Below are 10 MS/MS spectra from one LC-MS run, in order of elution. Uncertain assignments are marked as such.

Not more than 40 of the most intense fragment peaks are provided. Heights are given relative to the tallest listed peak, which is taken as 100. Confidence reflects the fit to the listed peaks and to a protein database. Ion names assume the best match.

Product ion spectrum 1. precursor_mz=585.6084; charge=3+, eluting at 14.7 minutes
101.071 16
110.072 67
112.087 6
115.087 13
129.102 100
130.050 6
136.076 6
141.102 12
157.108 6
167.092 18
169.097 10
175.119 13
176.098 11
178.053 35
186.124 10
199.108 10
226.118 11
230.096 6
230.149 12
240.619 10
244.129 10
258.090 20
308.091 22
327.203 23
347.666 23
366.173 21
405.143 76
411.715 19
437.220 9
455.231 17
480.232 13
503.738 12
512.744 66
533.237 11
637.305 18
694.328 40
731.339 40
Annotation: 308.091: y2 +C[Carbamidomethyl]E; 405.143: y3 +P; 533.237: y4 +K; 731.339: y6 +PT; 366.173: y6++; 176.098: b2++ +RH[Carbamidomethyl]; 480.232: b3 +E; 240.619: b3++; 694.328: b5 +VD; 347.666: b5++; 411.715: b6++ +K; 455.231: b7++ +S; 512.744: b8++ +D; 130.050: y1-H2O; 167.092: b2-H2O++; 503.738: b8-H2O++; 199.108: int PT; 230.096: int PC[Carbamidomethyl]-CO; 230.149: int TK; 244.129: int DK; 258.090: int PC[Carbamidomethyl]; 327.203: int PTK; 110.072: H immonium; 112.087: R-NH3 immonium
What it could be: {"RH[Carbamidomethyl]EVDKSDPTKPC[Carbamidomethyl]E": "low", "[Carbamidomethyl]-RHEVDKSDPTKPC[Carbamidomethyl]E": "very low"}
The site of the modification is ambiguous.

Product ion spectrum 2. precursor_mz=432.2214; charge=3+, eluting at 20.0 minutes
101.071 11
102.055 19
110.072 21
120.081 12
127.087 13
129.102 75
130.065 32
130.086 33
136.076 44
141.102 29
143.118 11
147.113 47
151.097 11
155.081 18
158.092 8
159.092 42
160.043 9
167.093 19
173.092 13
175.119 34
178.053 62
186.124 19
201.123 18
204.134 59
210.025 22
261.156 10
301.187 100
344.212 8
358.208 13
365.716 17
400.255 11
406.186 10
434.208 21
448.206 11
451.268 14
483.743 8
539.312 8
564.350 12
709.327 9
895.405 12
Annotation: 147.113: y1 +K; 204.134: y2 +G; 301.187: y3 +P; 151.097: y3++; 400.255: y4 +V; 709.327: b6; 895.405: b7 +W; 448.206: b7++; 129.102: y1-H2O; 130.086: y1-NH3; 186.124: y2-H2O; 102.055: E immonium; 110.072: H immonium; 159.092: W immonium
What it could be: {"AKH[Carbamidomethyl]EGEWVPGK": "low", "[Carbamidomethyl]-AKHEGEWVPGK": "very low", "AK[Carbamidomethyl]HEGEWVPGK": "very low"}
The site of the modification is ambiguous.

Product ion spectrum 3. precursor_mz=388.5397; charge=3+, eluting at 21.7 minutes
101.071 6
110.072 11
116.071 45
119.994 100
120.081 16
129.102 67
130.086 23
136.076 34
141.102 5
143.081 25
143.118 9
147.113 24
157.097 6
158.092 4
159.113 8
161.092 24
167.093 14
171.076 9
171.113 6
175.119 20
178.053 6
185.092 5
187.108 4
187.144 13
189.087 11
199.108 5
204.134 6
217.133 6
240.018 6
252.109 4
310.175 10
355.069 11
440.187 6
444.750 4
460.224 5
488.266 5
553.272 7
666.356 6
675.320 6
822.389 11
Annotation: 147.113: y1 +K; 310.175: y2 +Y; 444.750: y7++; 488.266: y8++ +S; 189.087: b2 +ST; 129.102: y1-H2O; 130.086: y1-NH3; 171.076: b2-H2O; 161.092: a2; 440.187: int STGH[Carbamidomethyl]; 110.072: H immonium; 136.076: Y immonium
What it could be: {"STSTGH[Carbamidomethyl]LIYK": "very low"}

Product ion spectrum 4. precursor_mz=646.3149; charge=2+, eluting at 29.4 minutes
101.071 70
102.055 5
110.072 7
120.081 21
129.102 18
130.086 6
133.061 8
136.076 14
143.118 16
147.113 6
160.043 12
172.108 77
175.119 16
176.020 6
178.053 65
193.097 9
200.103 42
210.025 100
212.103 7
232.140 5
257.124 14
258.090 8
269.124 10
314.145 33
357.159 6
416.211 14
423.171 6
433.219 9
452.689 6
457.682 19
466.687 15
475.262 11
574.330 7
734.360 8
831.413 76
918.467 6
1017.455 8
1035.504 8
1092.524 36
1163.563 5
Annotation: 175.119: y1 +R; 232.140: y2 +G; 475.262: y5 +AAT; 574.330: y6 +V; 734.360: y7 +C[Carbamidomethyl]; 831.413: y8 +P; 416.211: y8++; 1035.504: y10 +GF; 1092.524: y11 +G; 1163.563: y12 +A; 200.103: b2 +[Carbamidomethyl]-AA; 257.124: b3 +G; 314.145: b4 +G; 101.071: a1; 172.108: a2; 258.090: int PC[Carbamidomethyl]; 357.159: int PC[Carbamidomethyl]V; 120.081: F immonium
What it could be: {"[Carbamidomethyl]-AAGGFPC[Carbamidomethyl]VAATGR": "moderate"}

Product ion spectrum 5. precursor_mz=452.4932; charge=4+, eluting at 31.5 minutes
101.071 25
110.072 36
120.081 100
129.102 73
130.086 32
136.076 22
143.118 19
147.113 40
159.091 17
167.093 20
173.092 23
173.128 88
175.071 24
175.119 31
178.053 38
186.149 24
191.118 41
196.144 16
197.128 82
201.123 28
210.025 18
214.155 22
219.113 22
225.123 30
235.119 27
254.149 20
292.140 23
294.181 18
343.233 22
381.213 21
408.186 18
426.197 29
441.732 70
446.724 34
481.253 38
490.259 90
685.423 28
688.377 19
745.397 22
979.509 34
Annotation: 147.113: y1 +K; 294.181: y2 +F; 381.213: y3 +S; 688.377: y5 +IH[Carbamidomethyl]; 745.397: y6 +G; 441.732: y7++ +H; 979.509: y8 +P; 490.259: y8++; 129.102: y1-H2O; 130.086: y1-NH3; 481.253: y8-H2O++; 225.123: b2-NH3; 426.197: b4-H2O; 101.071: a1; 214.155: a2; 173.092: int AT; 173.128: int SI-CO; 197.128: int VP; 201.123: int SI; 235.119: int PH; 292.140: int PHG; 110.072: H immonium; 120.081: F immonium
What it could be: {"QLDSIATVPHGIH[Carbamidomethyl]SFK": "very low", "QLDSIATVPH[Carbamidomethyl]GIHSFK": "very low"}
The site of the modification is ambiguous.

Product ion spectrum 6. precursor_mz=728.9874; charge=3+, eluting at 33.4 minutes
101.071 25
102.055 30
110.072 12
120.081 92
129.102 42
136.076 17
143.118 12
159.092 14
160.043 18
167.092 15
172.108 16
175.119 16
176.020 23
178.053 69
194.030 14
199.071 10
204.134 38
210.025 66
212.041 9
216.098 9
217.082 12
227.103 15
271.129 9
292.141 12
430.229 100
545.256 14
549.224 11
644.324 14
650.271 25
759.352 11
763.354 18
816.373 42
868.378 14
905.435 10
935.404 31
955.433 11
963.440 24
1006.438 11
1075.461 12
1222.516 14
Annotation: 204.134: y2 +GK; 167.092: y3++ +E; 430.229: y4 +P; 545.256: y5 +D; 644.324: y6 +V; 759.352: y7 +D; 816.373: y8 +G; 963.440: y9 +F; 292.141: b2 +H[Carbamidomethyl]P; 549.224: b4 +PC[Carbamidomethyl]; 650.271: b5 +T; 763.354: b6 +L; 935.404: b8 +GD; 1006.438: b9 +A; 1222.516: b11 +SE; 129.102: y1-H2O; 1075.461: b10-H2O; 199.071: int SE-H2O; 217.082: int SE; 227.103: int PE; 102.055: E immonium; 110.072: H immonium; 120.081: F immonium
What it could be: {"H[Carbamidomethyl]PPC[Carbamidomethyl]TLGDASEFGDVDPEGK": "moderate", "[Carbamidomethyl]-HPPC[Carbamidomethyl]TLGDASEFGDVDPEGK": "very low"}
The site of the modification is ambiguous.

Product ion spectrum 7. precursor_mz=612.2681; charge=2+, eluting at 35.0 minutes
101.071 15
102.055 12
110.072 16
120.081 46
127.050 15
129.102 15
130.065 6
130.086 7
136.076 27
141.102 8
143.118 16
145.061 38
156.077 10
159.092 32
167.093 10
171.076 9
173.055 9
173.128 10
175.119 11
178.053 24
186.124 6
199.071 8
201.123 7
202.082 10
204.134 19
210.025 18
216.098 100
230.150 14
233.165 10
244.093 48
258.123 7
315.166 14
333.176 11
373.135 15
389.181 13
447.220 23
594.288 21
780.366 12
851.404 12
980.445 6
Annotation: 175.119: y1 +R; 780.366: y8; 851.404: y9 +A; 980.445: y10 +E; 244.093: b2 +[Carbamidomethyl]-EG; 373.135: b3 +E; 216.098: a2; 102.055: E immonium; 120.081: F immonium
What it could be: {"[Carbamidomethyl]-EGEAAGGDASFR": "low"}

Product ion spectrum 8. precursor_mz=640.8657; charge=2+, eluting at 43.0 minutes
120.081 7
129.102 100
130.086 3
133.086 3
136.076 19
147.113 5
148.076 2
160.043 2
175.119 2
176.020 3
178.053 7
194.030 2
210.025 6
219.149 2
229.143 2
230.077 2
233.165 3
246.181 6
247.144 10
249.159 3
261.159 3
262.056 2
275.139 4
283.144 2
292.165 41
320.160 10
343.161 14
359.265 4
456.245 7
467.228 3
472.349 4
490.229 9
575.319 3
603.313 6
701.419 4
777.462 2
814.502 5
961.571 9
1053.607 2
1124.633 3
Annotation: 147.113: y1 +K; 246.181: y2 +V; 359.265: y3 +I; 472.349: y4 +L; 701.419: y6 +ND; 814.502: y7 +I; 961.571: y8 +F; 1124.633: y9 +Y; 320.160: b2 +[Carbamidomethyl]-VY; 467.228: b3 +F; 130.086: y1-NH3; 129.102: a1; 292.165: a2; 230.077: int ND; 233.165: int FI-CO; 261.159: int FI; 343.161: int IND; 456.245: int INDL; 490.229: int FIND; 120.081: F immonium; 136.076: Y immonium
What it could be: {"[Carbamidomethyl]-VYFINDLIVK": "high"}
Molecular formula: C62H97N13O16
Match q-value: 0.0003

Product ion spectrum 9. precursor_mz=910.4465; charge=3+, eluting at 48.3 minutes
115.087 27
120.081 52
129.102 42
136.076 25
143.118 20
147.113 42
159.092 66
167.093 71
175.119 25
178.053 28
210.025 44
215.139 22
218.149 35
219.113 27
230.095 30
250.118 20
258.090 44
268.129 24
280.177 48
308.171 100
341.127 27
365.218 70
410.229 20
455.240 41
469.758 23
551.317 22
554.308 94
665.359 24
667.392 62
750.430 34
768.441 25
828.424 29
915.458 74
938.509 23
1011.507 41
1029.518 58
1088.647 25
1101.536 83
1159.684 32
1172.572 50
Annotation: 147.113: y1 +K; 218.149: y2 +A; 365.218: y3 +F; 551.317: y5 +SV; 665.359: y6 +N; 828.424: y7 +Y; 915.458: y8 +S; 1101.536: y9 +W; 1172.572: y10 +A; 308.171: b2 +[Carbamidomethyl]-HL; 455.240: b3 +F; 554.308: b4 +V; 667.392: b5 +L; 768.441: b6 +T; 1029.518: b8 +C[Carbamidomethyl]T; 129.102: y1-H2O; 750.430: b6-H2O; 1011.507: b8-H2O; 167.093: a1; 280.177: a2; 215.139: int LT; 219.113: int FA; 230.095: int PC[Carbamidomethyl]-CO; 258.090: int PC[Carbamidomethyl]; 120.081: F immonium; 136.076: Y immonium; 159.092: W immonium
What it could be: {"[Carbamidomethyl]-HLFVLTC[Carbamidomethyl]TPC[Carbamidomethyl]TGLAWSYNSVFAK": "low", "H[Carbamidomethyl]LFVLTC[Carbamidomethyl]TPC[Carbamidomethyl]TGLAWSYNSVFAK": "very low"}
The site of the modification is ambiguous.

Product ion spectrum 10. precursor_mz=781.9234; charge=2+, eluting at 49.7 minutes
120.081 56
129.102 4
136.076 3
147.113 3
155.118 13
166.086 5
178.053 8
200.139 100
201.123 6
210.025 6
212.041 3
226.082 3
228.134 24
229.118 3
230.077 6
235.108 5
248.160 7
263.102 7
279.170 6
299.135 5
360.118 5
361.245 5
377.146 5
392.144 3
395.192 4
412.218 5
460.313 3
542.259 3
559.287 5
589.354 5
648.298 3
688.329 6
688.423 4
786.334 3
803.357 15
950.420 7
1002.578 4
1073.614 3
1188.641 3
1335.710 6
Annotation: 147.113: y1 +K; 248.160: y2 +T; 361.245: y3 +L; 460.313: y4 +V; 589.354: y5 +E; 688.423: y6 +V; 1002.578: y9 +SNI; 1073.614: y10 +A; 1188.641: y11 +D; 1335.710: y12 +F; 228.134: b2 +[Carbamidomethyl]-GI; 648.298: b6; 129.102: y1-H2O; 200.139: a2; 201.123: int VE-CO; 229.118: int VE; 235.108: int FD-CO; 263.102: int FD; 120.081: F immonium
What it could be: {"[Carbamidomethyl]-GIFDASNIVEVLTK": "moderate"}

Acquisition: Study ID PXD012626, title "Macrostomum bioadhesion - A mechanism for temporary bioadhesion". In terms of species, the sample is from Macrostomum lignano. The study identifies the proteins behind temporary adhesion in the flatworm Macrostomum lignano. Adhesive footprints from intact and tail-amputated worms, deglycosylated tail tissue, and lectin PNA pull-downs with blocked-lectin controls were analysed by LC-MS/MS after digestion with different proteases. Conditions of this sample: strain: DV1; material: adhesive footprints. The enzyme used for digestion was trypsin. Precursors were fragmented using HCD; instrument: Q Exactive.